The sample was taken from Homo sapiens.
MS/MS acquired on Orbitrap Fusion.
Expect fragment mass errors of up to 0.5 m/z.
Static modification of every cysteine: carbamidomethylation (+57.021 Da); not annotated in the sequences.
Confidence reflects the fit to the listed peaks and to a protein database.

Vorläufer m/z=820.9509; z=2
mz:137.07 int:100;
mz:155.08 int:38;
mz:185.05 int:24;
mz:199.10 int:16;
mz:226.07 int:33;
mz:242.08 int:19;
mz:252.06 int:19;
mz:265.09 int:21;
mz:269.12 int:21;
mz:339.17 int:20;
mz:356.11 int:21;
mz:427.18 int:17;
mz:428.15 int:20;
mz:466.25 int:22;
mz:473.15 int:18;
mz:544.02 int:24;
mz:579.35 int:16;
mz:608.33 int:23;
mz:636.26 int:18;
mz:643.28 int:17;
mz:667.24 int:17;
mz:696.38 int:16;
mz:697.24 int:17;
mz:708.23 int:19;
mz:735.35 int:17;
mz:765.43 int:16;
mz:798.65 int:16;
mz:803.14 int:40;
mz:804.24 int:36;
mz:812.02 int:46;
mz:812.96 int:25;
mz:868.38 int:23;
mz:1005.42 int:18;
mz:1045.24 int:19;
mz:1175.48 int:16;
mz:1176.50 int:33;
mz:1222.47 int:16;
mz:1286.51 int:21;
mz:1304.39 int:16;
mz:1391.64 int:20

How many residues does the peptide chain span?
The peptide is 15 residues long.

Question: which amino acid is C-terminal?
Lysine (K).

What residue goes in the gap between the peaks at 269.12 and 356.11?
Delta = 86.99; match: serine (S) (residue mass 87.03).

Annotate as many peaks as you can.
155.08: y1
269.12: y2
356.11: y3
427.18: y4
868.38: y8
1005.42: y9
1175.48: y11
1391.64: y13
696.38: y13 2+
466.25: b4
636.26: b6
643.28: b12 2+
137.07: y1-H2O
252.06: y2-NH3
339.17: y3-NH3
667.24: y6-NH3
579.35: y11-H2O 2+
608.33: a6
812.02: parent-H2O 2+

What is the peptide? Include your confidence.
1) K[+8.0142]ITDGLHALQEASNK[+8.0142] (confident, 99%)

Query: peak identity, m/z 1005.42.
Identity of m/z 1005.42: y9 - the last 9 residues (HALQEASNK), charge 1+.

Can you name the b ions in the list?
b4, b6 and b12.